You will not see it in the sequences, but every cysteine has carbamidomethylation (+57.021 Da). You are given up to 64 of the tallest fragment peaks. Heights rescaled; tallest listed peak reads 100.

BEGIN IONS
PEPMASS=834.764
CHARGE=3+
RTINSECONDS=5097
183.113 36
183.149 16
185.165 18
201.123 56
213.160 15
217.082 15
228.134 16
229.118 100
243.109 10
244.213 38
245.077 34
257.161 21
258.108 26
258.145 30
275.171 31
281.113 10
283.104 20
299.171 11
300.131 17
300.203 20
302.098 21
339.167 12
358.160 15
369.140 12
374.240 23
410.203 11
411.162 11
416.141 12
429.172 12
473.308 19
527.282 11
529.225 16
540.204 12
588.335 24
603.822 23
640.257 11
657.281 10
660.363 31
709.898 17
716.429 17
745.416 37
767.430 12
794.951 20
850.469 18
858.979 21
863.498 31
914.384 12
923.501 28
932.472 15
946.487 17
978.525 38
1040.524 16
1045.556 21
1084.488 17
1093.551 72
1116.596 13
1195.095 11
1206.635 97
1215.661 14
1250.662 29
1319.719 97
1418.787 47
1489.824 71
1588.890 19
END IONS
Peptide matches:
* IDEGNQEQVAVILDDFKDVVQK, very high
Theoretical neutral mass: 2501.2649 Da; Share of listed intensity explained: 79%; Cleavages seen: 19 of 21; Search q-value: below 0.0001; Taxon: Entamoeba histolytica; Order taken from the database: G4-N5, Q21-K22
Interpreted peaks:
229.118	b2
1206.635	y10
1319.719	y11
1093.551	y9
1489.824	y13
201.123	a2
1418.787	y12
978.525	y8
745.416	y13 2+
245.077	internal DE
275.171	y2
863.498	y7
660.363	y11 2+
258.145	y2-NH3
923.501	y16 2+
258.108	internal QE
588.335	y5
603.822	y10 2+
374.240	y3
858.979	y15 2+
257.161	y2-H2O
302.098	internal DEG
794.951	y14 2+
473.308	y4
1588.890	y14
185.165	internal VI-CO
850.469	y15-NH3 2+
716.429	y6
1084.488	b10
709.898	y12 2+
300.131	internal GNQ
228.134	internal QV
529.225	b5
213.160	internal VI
358.160	b3
217.082	internal DE-CO
429.172	internal EGNQ
416.141	internal DEGN
914.384	b8
640.257	b6-NH3
1195.095	y21 2+
299.171	internal QVA
243.109	internal NQ
657.281	b6

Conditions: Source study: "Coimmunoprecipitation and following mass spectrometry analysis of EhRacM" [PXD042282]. This one is from Entamoeba histolytica HM-1:IMSS. Sample details: strain: HM-1:IMSS; material: trophozoites; genotype: empty vector (pEhEx-HA mock); treatment: DSP crosslinking; medium: BIS medium; extract: anti-HA co-immunoprecipitation eluate. Protein digestion was performed with trypsin. Measurements were performed with Orbitrap Fusion Lumos as the instrument.